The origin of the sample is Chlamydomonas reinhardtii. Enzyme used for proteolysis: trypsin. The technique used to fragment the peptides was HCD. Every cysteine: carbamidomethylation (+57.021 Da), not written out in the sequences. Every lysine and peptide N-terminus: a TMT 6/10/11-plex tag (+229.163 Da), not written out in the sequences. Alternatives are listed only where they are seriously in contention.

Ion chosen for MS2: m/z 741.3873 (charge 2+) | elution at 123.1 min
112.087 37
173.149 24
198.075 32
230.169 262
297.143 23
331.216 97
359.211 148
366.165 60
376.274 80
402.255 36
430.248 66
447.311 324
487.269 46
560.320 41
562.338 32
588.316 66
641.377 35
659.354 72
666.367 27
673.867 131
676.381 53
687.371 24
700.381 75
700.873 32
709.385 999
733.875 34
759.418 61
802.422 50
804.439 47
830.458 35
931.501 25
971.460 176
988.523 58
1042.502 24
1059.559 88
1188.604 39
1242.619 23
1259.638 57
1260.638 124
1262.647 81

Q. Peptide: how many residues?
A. Length: 10 residues.

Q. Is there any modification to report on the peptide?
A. Yes, it is modified: oxidation on M6.

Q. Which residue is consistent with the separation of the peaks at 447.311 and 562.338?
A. The spacing comes out at 115.027. That corresponds to aspartate (D), residue mass 115.027.

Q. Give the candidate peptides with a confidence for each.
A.
1. EAGTAM(ox)NDAK (prob. 99%)

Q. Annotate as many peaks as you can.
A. 230.169 (cleaved tag), 331.216 (a1+), 359.211 (b1+), 376.274 (y1+), 402.255 (a2+), 430.248 (b2+), 447.311 (y2+), 487.269 (b3+), 560.320 (a4+), 562.338 (y3+), 588.316 (b4+), 659.354 (b5+), 676.381 (y4+), 709.385 (precursor-CH4SO++), 759.418 (y5-CH4SO+), 830.458 (y6-CH4SO+), 931.501 (y7-CH4SO+), 971.460 (b8-CH4SO+), 988.523 (y8-CH4SO+), 1042.502 (b9-CH4SO+), 1059.559 (y9-CH4SO+)

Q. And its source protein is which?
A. Dynein gamma chain, flagellar outer arm (ODA2, Q39575), residues 2306 to 2315 (not unique: other genes encoding it, 1).

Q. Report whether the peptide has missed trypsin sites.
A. No.

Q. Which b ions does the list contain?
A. b1, b2, b3, b4 and b5.